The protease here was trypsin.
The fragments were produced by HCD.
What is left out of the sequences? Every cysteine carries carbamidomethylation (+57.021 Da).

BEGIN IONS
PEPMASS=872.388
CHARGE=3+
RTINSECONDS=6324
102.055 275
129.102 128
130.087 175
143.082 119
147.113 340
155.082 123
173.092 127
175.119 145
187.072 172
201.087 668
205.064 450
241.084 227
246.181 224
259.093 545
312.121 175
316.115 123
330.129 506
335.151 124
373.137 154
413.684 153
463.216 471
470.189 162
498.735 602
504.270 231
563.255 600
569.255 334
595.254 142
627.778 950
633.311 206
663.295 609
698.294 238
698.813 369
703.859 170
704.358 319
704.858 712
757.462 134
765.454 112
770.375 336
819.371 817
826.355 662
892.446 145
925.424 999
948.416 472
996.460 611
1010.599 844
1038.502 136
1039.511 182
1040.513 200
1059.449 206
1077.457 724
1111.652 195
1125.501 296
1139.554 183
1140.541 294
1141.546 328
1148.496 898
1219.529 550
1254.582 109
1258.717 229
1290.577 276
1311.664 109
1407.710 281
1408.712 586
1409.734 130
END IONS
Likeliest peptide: NPEEVEQVAEEAAAAEEGEEEEVK
Est. probability: 75%
Runners-up: PNEEVEQVAEEAAAAEEGEEEEVK (prob. 25%)
The peaks leave doubt about the order of one residue pair.
Neutral mass: 2614.142 Da
Fragment ions, taking the likeliest candidate: {"102.055": "E immonium", "129.102": "y1-H2O", "130.087": "y1-NH3", "147.113": "y1", "246.181": "y2", "312.121": "internal AEE-H2O", "316.115": "internal EEG", "330.129": "internal AEE", "470.189": "b4", "504.270": "y4", "569.255": "b5", "633.311": "y5", "698.294": "b6", "819.371": "y7", "826.355": "b7", "925.424": "b8", "948.416": "y8", "996.460": "b9", "1059.449": "y9-H2O", "1077.457": "y9", "1125.501": "b10", "1148.496": "y10", "1219.529": "y11", "1290.577": "y12"}